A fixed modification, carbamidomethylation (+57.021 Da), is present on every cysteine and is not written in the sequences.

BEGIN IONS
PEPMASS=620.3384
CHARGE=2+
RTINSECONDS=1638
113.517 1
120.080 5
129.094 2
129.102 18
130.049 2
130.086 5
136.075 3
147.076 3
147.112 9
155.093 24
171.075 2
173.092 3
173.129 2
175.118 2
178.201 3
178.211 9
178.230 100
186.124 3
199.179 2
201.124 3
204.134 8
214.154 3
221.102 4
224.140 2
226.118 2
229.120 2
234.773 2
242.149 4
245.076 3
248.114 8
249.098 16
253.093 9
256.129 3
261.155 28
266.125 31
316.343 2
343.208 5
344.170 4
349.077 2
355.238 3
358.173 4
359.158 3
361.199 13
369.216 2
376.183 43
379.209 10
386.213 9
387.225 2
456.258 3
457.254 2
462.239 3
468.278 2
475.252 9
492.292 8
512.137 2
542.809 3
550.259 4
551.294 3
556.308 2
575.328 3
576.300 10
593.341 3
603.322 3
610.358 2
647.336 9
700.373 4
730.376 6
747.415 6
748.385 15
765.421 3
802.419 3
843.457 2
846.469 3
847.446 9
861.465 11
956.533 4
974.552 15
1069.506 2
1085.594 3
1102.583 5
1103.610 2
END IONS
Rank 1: HQLITATVN(deam)GGK
ID confidence: 99%
Runners-up: none
Modified residues: deamidation on N9
Elemental formula: C53H90N16O18
Error: +0.3 ppm
Explained intensity: 55%
Order not shown by the fragments: H1-Q2
Ion assignments: {"147.112": "y1", "204.134": "y2", "261.155": "y3", "376.183": "y4", "475.252": "y5", "576.300": "y6", "647.336": "y7", "748.385": "y8", "861.465": "y9", "974.552": "y10", "266.125": "b2", "379.209": "b3", "492.292": "b4", "593.341": "b5", "765.421": "b7", "129.102": "y1-H2O", "130.086": "y1-NH3", "186.124": "y2-H2O", "358.173": "y4-H2O", "359.158": "y4-NH3", "730.376": "y8-H2O", "843.457": "y9-H2O", "956.533": "y10-H2O", "1085.594": "y11-NH3", "542.809": "y11-H2O^2+", "248.114": "b2-H2O", "249.098": "b2-NH3", "361.199": "b3-H2O", "575.328": "b5-H2O", "747.415": "b7-H2O", "173.092": "internal TA", "173.129": "internal TV-CO", "201.124": "internal TV", "214.154": "internal QL-CO", "242.149": "internal QL", "387.225": "internal ITAT"}

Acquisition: Sample from Arabidopsis thaliana. The study asks whether the Arabidopsis histone chaperone ASF1 works with the HIRA (H3.3) or CAF-1 (H3.1) deposition pathway. Immunoprecipitation-mass spectrometry of tagged ASF1A and ASF1B from inflorescences identified interacting proteins, alongside genetic, chromatin and transcriptomic analyses of asf1 mutants. Co-immunoprecipitation of epitope-tagged ASF1 from young inflorescences; urea digestion with Lys-C and trypsin; C18 desalting; 140 min nano-LC gradient on an in-house ReproSil C18 column; Orbitrap Fusion/Lumos MS/MS. The sample: strain: Col-0; method: IP-MS, 140 min gradient, Orbitrap. The peptides come from proteins digested with trypsin. Frag. method: HCD.